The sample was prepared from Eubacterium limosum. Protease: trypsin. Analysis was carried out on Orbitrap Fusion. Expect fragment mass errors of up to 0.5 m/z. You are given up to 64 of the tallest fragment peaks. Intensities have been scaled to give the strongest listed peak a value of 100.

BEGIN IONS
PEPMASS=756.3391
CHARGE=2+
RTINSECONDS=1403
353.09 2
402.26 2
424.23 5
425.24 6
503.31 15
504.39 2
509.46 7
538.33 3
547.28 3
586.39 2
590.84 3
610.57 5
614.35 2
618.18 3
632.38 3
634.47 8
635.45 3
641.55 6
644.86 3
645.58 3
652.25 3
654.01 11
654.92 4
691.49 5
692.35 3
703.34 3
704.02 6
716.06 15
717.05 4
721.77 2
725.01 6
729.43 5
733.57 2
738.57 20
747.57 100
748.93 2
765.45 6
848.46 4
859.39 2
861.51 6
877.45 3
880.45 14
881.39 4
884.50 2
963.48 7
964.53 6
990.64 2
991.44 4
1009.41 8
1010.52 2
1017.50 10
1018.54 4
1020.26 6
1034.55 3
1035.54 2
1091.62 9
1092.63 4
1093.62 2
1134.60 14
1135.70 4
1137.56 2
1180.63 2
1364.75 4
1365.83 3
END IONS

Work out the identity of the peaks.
{"y5": 503.31, "y7": 765.45, "y8": 880.45, "y9": 1017.50, "y10": 1180.63, "y10 2+": 590.84, "b5": 632.38, "b8": 1009.41, "b10": 1137.56, "b5-H2O": 614.35, "b8-H2O": 991.44, "p-H2O 2+": 747.57, "y5 13C": 504.39, "y8 13C": 881.39, "b8 13C": 1010.52, "y9 13C": 1018.54}

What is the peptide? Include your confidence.
ETTYHDFDGASLR, probability 99%